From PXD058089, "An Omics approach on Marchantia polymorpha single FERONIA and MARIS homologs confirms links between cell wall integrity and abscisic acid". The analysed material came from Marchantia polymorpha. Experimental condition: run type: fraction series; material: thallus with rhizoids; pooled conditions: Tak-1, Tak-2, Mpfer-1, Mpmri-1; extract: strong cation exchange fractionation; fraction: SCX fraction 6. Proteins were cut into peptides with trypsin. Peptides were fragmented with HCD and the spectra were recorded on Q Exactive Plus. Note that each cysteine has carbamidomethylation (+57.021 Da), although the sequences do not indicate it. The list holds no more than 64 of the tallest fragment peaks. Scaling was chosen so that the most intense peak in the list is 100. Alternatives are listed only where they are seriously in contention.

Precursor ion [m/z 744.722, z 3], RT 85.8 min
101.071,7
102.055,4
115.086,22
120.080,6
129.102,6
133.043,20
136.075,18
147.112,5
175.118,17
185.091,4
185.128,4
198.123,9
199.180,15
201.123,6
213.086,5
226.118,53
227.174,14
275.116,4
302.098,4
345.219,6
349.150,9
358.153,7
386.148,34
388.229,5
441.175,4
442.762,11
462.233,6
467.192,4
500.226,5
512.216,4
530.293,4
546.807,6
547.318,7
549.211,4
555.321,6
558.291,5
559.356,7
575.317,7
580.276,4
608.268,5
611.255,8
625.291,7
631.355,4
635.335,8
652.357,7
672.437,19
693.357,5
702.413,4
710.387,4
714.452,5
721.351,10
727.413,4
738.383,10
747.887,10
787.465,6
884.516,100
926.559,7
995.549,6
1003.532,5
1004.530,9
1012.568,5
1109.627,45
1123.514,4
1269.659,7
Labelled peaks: 101.07 is imm. Q, 133.04 is imm. C(cam), 136.08 is imm. Y, 175.12 is y1, 185.09 is internal PD-CO, 185.13 is internal LA, 198.12 is internal PQ-CO, 199.18 is a2, 213.09 is internal PD, 226.12 is internal PQ, 227.17 is b2, 345.22 is y3, 349.15 is internal ANY, 386.15 is internal PQC, 441.18 is internal NYY, 442.76 is y8++, 462.23 is internal LANY, 546.81 is y10-NH3++, 549.21 is internal YPQC, 555.32 is y10++, 558.29 is b5-NH3, 559.36 is y5, 575.32 is b5, 611.26 is internal PQCPQ, 635.34 is y11++, 672.44 is y6, 710.39 is a6, 721.35 is b6-NH3, 738.38 is b6, 747.89 is y13++, 787.47 is y7, 884.52 is y8, 995.55 is y9-NH3, 1012.57 is y9, 1109.63 is y10, 1123.51 is b9, 1269.66 is y11
Interpretation: ILANYYPQCPQPDLTLGLR 0.99
Modifications: only the fixed ones
Elemental formula: C101H158N26O29S
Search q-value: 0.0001
Protein match: Fe2OG dioxygenase domain-containing protein (AXG93_4689s1130, A0A176WKE4)
Taxon: Marchantia polymorpha
Residues the ladder does not order: A3-Y5, P7-Q8, T15-L16, G17-L18